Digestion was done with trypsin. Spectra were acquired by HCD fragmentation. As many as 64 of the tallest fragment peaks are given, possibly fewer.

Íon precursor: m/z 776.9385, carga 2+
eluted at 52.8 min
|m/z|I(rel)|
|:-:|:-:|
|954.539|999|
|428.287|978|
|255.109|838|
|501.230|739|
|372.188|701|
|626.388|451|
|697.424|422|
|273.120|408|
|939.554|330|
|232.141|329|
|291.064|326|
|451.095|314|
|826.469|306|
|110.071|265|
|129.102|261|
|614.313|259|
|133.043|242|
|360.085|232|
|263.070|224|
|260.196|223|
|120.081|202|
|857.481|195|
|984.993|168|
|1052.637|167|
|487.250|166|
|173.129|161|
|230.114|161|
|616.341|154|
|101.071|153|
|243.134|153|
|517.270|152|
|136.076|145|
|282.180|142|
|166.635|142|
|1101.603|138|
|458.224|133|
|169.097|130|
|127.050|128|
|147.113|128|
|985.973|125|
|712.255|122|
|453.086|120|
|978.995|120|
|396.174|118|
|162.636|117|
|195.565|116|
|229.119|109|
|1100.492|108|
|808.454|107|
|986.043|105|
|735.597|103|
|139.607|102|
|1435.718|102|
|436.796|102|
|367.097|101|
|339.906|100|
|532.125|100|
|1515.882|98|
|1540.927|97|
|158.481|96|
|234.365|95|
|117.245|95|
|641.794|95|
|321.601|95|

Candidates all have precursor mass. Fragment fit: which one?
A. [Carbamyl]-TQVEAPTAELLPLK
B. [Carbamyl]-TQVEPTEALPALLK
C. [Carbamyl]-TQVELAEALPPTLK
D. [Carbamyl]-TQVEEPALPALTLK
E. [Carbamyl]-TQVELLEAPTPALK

E. Compare the matched b and y ions: 6 for A, 6 for B, 8 for C, 6 for D and 12 for E.

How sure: very high
Assigned peaks:
- 101.071: imm Q
- 129.102: y1-H2O
- 147.113: y1
- 169.097: internal AP
- 229.119: internal VE
- 243.134: internal EL
- 255.109: b2-H2O
- 260.196: y2
- 273.120: b2
- 282.180: internal PAL
- 372.188: b3
- 428.287: y4
- 501.230: b4
- 614.313: b5
- 626.388: y6
- 697.424: y7
- 808.454: y8-H2O
- 826.469: y8
- 939.554: y9
- 1052.637: y10